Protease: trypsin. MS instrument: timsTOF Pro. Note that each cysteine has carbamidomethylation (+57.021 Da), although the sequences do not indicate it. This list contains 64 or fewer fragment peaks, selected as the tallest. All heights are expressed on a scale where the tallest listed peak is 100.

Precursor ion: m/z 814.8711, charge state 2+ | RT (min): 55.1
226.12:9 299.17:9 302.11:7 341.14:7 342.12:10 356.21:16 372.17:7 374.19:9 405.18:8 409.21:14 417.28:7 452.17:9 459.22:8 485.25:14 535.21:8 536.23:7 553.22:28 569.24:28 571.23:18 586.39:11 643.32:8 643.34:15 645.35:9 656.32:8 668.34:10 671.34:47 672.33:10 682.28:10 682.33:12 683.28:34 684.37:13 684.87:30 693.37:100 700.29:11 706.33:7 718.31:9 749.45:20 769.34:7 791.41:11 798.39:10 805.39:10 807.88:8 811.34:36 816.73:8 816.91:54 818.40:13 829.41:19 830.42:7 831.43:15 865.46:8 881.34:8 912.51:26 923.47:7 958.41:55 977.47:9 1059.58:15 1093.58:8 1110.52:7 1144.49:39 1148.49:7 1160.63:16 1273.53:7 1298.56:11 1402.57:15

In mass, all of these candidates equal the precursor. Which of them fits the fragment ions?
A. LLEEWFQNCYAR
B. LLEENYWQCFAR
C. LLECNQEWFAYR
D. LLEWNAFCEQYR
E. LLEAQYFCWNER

Option A: LLEEWFQNCYAR.

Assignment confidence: 99%
Matched peaks:
mz,ion
356.21,b3
372.17,int(LEE)
409.21,y3
485.25,b4
569.24,y4
643.34,a5
671.34,b5
683.28,y5
811.34,y6
818.40,b6
958.41,y7
1144.49,y8
1273.53,y9
1402.57,y10